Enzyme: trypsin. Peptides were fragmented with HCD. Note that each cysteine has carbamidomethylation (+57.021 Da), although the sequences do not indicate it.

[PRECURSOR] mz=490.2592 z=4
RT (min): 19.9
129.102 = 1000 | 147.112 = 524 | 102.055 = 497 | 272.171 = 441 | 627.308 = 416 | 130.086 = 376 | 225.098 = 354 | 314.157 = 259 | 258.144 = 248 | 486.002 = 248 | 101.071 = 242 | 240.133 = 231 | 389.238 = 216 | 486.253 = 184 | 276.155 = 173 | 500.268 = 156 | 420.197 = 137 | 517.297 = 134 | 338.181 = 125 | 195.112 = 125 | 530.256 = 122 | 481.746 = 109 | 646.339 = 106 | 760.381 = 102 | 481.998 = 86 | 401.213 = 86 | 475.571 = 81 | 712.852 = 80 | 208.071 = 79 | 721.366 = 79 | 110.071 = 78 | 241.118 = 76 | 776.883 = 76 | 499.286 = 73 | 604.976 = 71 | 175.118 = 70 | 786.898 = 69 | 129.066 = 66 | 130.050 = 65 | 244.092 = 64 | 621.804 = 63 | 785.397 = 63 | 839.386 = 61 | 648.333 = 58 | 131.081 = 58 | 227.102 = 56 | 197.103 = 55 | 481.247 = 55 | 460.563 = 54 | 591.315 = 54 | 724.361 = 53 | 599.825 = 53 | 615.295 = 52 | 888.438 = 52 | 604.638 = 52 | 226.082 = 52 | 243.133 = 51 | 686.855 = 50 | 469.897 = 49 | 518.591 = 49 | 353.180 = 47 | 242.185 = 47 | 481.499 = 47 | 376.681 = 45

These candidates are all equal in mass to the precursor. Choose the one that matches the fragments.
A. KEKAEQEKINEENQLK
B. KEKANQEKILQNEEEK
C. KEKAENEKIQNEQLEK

C = KEKAENEKIQNEQLEK.

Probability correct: 0.99
Labelled peaks:
147.112  y1
276.155  y2
389.238  y3
517.297  y4
646.339  y5
760.381  y6
888.438  y7
686.855  y11++
786.898  y13++
258.144  b2
599.825  b10++
721.366  b12++
481.247  b12+++
785.397  b13++
604.638  b15+++
129.102  y1-H2O
130.086  y1-NH3
499.286  y4-H2O
500.268  y4-NH3
240.133  b2-H2O
241.118  b2-NH3
591.315  b10-NH3++
648.333  b11-NH3++
712.852  b12-NH3++
776.883  b13-NH3++
486.002  p-NH3++++
101.071  immonium Q
102.055  immonium E
486.253  p-NH3++++ isotope
604.976  b15+++ isotope